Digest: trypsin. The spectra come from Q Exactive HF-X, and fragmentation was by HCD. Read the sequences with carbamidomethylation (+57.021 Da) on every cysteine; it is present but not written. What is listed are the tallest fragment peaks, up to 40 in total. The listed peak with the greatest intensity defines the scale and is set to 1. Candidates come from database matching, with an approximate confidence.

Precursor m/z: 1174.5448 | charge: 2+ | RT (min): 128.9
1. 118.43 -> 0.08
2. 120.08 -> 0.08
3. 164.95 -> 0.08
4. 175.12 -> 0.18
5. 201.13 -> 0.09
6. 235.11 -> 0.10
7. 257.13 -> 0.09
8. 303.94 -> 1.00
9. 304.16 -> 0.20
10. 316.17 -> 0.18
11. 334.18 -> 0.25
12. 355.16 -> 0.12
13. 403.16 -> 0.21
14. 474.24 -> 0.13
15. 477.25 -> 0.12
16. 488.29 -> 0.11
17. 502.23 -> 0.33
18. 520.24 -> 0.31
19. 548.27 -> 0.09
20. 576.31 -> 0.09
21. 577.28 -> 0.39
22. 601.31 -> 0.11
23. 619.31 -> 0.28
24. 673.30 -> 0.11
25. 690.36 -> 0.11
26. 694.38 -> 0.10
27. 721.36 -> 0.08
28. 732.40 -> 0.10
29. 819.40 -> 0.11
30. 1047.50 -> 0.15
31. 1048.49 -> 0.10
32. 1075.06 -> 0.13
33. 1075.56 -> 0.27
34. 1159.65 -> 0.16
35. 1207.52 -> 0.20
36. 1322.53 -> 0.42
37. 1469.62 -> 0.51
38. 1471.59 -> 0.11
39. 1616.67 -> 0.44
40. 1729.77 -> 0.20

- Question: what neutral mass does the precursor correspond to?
  2347.075 Da, calculated as (m/z − 1.00728) × 2.

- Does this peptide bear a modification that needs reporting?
  Negative.

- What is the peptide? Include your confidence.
  ADVSFVLFFDCNNEICIER (prob. 99%)

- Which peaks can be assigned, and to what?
  120.08 (immonium F), 175.12 (y1), 235.11 (SF internal), 304.16 (y2), 316.17 (VSF-H2O internal), 334.18 (VSF internal), 355.16 (b4-H2O), 403.16 (EIC internal), 502.23 (b5-H2O), 520.24 (b5), 577.28 (y4), 601.31 (b6-H2O), 619.31 (b6), 690.36 (y5), 732.40 (b7), 819.40 (y6), 1047.50 (y8), 1207.52 (y9), 1322.53 (y10), 1469.62 (y11), 1616.67 (y12), 1729.77 (y13)

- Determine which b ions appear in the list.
  b5, b6 and b7.

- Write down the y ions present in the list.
  y1, y2, y4, y5, y6, y8, y9, y10, y11, y12 and y13.